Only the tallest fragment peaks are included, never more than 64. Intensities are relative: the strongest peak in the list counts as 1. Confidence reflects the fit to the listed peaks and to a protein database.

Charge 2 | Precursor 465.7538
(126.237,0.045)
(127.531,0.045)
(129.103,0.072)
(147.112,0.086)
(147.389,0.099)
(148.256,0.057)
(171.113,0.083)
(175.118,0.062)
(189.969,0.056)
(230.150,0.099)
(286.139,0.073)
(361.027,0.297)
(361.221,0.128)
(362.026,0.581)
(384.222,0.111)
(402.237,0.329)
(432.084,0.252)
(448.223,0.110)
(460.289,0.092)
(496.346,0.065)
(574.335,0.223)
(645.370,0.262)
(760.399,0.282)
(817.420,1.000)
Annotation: y1 +R = 175.118, y3 +VS = 361.221, y4 +V = 460.289, y5 +N = 574.335, y6 +A = 645.370, y7 +D = 760.399, y8 +G = 817.420, b2 +LG = 171.113, b3 +D = 286.139, int ANVV = 384.222
Proposed peptide: LGDANVVSR
Probability correct: 99%
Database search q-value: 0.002
Organism: Trichoplusia ni
Neutral mass: 929.493 Da
Stretches of unproven order: V7-S8

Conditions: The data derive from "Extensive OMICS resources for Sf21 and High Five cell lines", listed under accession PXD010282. The study covers Spodoptera frugiperda and Trichoplusia ni. Sample details: strain: High Five; material: cells; extract: tryptic peptides, high pH reversed-phase prefractionated; method: MaxQuant Andromeda peak list, HCD FTMS. The proteins underwent trypsin digestion. Fragments with a clear isotope pattern were recalculated as singly charged ions.